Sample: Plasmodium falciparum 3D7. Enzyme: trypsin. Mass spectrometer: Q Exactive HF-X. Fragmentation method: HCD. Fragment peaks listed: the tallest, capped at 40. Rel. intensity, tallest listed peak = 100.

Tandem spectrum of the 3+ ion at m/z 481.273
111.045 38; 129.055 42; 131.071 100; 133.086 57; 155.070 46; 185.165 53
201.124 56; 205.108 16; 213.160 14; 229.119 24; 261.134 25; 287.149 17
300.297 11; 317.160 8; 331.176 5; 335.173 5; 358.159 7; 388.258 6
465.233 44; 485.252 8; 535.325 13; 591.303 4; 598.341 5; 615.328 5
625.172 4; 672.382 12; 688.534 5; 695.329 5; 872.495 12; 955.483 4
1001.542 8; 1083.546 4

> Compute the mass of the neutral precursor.
Taking the proton mass 1.00728 off the m/z and then multiplying by 3 gives 1440.797 Da.

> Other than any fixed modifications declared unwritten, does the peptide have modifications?
No, there is none to report.

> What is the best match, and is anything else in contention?
VLDLESIHFIQK (very strong, 99%)

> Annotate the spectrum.
185.17 (a2) | 213.16 (b2) | 535.33 (y4) | 672.38 (y5) | 872.50 (y7) | 1001.54 (y8) | 388.26 (y3) | 615.33 (y10++)

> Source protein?
cAMP-dependent protein kinase regulatory subunit (PF3D7_1223100, Q7KQK0), residues 134 to 145.